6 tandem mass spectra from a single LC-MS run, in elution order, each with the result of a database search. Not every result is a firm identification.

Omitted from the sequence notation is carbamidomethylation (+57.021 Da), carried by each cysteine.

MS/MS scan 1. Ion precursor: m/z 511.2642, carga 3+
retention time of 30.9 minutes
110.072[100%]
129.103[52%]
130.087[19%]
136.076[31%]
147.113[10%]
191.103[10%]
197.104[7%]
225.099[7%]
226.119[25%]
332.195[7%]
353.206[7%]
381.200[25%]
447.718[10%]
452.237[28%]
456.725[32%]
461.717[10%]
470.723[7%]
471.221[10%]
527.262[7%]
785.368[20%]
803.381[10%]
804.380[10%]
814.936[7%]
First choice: RSHAYTSHLFANK (almost certain)
Intensity explained: 81%
Peak identities: 110.072 [immonium H] | 129.103 [y1-H2O] | 136.076 [immonium Y] | 452.237 [b4] | 381.200 [b3] | 785.368 [b7-H2O] | 130.087 [y1-NH3] | 191.103 [b3^2+] | 147.113 [y1] | 461.717 [b8-H2O^2+] | 804.380 [b7 13C] | 803.381 [b7] | 225.099 [internal SH] | 353.206 [a3] | 527.262 [b9^2+] | 470.723 [b8^2+] | 332.195 [y3] | 197.104 [internal SH-CO]

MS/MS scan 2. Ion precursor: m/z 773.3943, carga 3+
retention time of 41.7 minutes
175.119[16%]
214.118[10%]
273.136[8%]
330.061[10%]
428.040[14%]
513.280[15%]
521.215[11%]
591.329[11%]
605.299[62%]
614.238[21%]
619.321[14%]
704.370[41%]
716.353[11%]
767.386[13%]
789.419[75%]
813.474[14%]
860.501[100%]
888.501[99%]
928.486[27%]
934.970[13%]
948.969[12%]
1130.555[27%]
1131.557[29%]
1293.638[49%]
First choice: REGYIIGVHYSDDRPHLYK (highly likely)
Intensity explained: 68%
Peak identities: 860.501 [a8] | 888.501 [b8] | 789.419 [b7] | 1293.638 [y10] | 1131.557 [y9 13C] | 928.486 [y7] | 1130.555 [y9] | 513.280 [b9^2+] | 619.321 [b5] | 813.474 [y6] | 767.386 [p-H2O^3+] | 591.329 [a5]

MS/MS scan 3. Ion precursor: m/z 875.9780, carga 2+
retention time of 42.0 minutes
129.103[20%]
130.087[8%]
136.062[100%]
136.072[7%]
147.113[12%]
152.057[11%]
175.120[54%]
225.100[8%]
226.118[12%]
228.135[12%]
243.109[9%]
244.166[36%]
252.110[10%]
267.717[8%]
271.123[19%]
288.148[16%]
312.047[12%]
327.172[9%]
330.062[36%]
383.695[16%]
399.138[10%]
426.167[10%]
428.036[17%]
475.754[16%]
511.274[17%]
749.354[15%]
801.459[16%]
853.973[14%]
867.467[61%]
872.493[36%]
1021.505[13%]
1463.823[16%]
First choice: MRINHNIAALNTLNR (highly likely)
Intensity explained: 44%
Peak identities: 867.467 [p-NH3^2+] | 175.120 [y1] | 872.493 [y8] | 271.123 [b2-NH3] | 511.274 [b9^2+] | 801.459 [y7] | 1463.823 [y13] | 288.148 [b2] | 475.754 [b8^2+] | 749.354 [b6-NH3] | 228.135 [internal IN] | 252.110 [internal NH]

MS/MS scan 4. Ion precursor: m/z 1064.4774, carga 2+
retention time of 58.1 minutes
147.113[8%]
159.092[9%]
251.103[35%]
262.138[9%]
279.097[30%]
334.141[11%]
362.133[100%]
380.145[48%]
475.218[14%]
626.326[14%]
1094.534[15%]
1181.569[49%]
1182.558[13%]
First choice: DYTIWAVSGDS(ph)VQNHIDK (more likely than not) or DYTIWAVS(ph)GDSVQNHIDK (less likely)
Peak identities under the best match: 362.133 [b3-H2O] | 1181.569 [y11-H3PO4] | 380.145 [b3] | 251.103 [a2] | 279.097 [b2] | 1094.534 [y10-H3PO4] | 475.218 [b4-H2O] | 626.326 [y5] | 262.138 [y2] | 159.092 [immonium W] | 147.113 [y1]

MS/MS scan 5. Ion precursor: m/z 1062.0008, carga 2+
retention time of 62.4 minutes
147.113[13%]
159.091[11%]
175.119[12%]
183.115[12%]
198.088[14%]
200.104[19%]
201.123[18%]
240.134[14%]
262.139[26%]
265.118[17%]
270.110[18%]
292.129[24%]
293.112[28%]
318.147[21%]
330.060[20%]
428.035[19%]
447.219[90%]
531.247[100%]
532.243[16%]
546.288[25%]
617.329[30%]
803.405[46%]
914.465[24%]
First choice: EYAQSIGEEAEIWAVGQDK (highly likely)
Intensity explained: 54%
Peak identities: 447.219 [y4] | 803.405 [y7] | 617.329 [y6] | 293.112 [b2] | 262.139 [y2] | 546.288 [y5] | 200.104 [internal AQ] | 201.123 [internal SI] | 265.118 [a2] | 147.113 [y1] | 183.115 [internal SI-H2O] | 159.091 [immonium W]

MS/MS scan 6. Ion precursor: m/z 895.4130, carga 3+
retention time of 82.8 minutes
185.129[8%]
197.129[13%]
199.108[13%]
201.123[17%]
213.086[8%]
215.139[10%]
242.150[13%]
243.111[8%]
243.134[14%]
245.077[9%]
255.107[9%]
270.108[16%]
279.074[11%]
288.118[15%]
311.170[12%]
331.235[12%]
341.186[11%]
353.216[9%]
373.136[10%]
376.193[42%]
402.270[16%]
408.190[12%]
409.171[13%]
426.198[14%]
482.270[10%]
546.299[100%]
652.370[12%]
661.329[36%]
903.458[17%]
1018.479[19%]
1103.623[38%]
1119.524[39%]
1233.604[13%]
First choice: ATDLQS(ph)IQDEISALTDEIDGISNR (about even) or ATDLQSIQDEIS(ph)ALTDEIDGISNR (less likely)
Peak identities under the best match: 546.299 [y5] | 376.193 [y3] | 1119.524 [y10] | 661.329 [y6] | 1018.479 [y9] | 201.123 [internal IS] | 903.458 [y8] | 270.108 [b3-H2O] | 288.118 [b3] | 243.134 [internal EI] | 197.129 [internal LT-H2O] | 242.150 [internal LQ] | 373.136 [internal QDE] | 215.139 [internal LT] | 245.077 [internal DE] | 185.129 [internal AL]

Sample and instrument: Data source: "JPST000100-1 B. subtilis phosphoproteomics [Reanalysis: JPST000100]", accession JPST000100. The sample is from Bacillus subtilis. Experimental condition: extract: phosphopeptide enrichment. Proteolytic enzyme: trypsin. Instrument | TripleTOF 5600.